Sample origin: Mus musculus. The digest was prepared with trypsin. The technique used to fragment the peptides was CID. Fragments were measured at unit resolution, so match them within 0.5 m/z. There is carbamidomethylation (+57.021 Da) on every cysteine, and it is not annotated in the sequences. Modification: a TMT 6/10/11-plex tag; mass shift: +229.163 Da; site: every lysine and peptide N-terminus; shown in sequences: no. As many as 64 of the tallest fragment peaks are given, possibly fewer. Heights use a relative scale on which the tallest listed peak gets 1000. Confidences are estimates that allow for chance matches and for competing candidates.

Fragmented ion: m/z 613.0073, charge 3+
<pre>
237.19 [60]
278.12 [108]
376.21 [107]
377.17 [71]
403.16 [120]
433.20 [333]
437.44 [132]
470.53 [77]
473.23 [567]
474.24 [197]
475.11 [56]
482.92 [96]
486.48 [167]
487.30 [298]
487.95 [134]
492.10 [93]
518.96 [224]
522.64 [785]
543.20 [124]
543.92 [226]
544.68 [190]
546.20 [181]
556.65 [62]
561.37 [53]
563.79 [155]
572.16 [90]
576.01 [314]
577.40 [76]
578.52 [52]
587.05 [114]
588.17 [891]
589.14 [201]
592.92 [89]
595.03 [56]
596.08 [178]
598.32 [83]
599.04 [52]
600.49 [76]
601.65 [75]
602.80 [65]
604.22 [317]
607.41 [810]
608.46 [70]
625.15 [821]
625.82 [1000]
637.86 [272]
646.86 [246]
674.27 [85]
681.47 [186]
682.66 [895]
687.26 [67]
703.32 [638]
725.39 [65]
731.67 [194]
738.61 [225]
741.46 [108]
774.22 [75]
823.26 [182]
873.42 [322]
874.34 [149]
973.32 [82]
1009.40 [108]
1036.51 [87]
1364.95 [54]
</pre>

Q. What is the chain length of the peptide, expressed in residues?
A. 12 residues long.

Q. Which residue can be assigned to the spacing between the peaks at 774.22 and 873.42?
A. The residue matching the gap of 99.20 is valine (V), residue mass 99.07.

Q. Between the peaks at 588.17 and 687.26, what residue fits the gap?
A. Peak-to-peak difference 99.09; matches valine (V), residue mass 99.07.

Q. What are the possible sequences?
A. WGGIMVYNVDPK
Posterior probability: 99%

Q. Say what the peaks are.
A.
376.21: y1
437.44: b6^2
473.23: y2 or b2
482.92: y6^2
518.96: b7^2
576.01: b8^2
588.17: y3
589.14: y3 13C
598.32: y8^2
625.82: b9^2
682.66: y10^2 or b10^2
687.26: y4
731.67: b11^2
774.22: b5
873.42: b6
874.34: b6 13C
1036.51: b7

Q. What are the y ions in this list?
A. y1, y3, y4, y6 and y8.

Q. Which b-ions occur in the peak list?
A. b5, b6, b7, b8, b9 and b11.